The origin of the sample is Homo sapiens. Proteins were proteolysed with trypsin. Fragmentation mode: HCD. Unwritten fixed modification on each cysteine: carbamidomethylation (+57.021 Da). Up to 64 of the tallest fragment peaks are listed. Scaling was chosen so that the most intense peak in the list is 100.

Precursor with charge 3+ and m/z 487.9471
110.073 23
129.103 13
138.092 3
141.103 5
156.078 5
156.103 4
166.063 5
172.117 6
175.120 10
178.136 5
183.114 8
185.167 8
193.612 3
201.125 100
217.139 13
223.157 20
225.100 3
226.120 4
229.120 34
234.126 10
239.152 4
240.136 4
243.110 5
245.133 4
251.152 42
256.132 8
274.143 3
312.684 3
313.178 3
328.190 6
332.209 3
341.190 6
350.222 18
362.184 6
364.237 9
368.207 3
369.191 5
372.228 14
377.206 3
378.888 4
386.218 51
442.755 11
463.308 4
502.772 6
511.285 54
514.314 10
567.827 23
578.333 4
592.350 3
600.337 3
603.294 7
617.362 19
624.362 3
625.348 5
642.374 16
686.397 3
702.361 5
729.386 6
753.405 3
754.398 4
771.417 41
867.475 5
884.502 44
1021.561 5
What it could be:
1. DLVLHIEQKPNR | secure
Molecular formula: C64H108N20O19
Precursor error: +6.5 ppm
Explained intensity: 77%
Backbone bonds with an ion: 9 of 11
Source protein: DDB1- and CUL4-associated factor 17 (DCAF17, Q5H9S7)
Protein positions: 485-496
Organism: Homo sapiens
Precursor neutral mass: 1460.819 Da
Order not fixed by the main ion series: D1-L2, P10-N11
Identified fragments:
- 201.13: a2
- 511.29: y8++
- 386.22: y3
- 884.50: y7
- 251.15: LH internal
- 771.42: y6
- 229.12: b2
- 110.07: H immonium
- 567.83: y9++
- 223.16: LH-CO internal
- 617.36: y10++
- 350.22: VLH internal
- 642.37: y5
- 442.76: y7++
- 514.31: y4
- 175.12: y1
- 364.24: LHI internal
- 328.19: b3
- 502.77: y8-NH3++
- 1021.56: y8
- 369.19: y3-NH3
- 867.48: y7-NH3
- 625.35: y5-NH3
- 754.40: y6-NH3
- 578.33: b5
- 378.89: y9+++
- 463.31: LVLH internal
- 377.21: y6-H2O++
- 753.41: y6-H2O
- 313.18: y5-NH3++
- 368.21: y3-H2O
- 193.61: y3++